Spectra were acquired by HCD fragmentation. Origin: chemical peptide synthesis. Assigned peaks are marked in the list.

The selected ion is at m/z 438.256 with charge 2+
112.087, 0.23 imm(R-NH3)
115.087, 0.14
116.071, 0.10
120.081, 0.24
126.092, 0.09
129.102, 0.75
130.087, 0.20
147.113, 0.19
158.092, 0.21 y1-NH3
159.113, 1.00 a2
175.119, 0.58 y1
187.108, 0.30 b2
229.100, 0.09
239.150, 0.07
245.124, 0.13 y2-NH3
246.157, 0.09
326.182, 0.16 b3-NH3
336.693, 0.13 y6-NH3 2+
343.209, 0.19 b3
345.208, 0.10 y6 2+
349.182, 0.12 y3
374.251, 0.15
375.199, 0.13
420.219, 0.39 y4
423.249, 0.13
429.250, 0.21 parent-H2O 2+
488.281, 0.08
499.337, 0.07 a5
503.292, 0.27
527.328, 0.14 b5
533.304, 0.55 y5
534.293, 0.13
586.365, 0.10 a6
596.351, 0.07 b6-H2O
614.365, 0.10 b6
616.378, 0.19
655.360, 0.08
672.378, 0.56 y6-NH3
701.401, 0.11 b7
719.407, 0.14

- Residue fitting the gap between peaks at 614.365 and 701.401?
  Between the peaks lies a gap of 87.036, matching serine (S), for which the residue mass is 87.032.

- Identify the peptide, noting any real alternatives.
  1. SVRLASSR, probability 99%

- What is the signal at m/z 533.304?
  The annotation at m/z 533.304 is y5, which stands for the last 5 residues (LASSR), charge 1+.

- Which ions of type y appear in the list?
  y1, y3, y4, y5 and y6.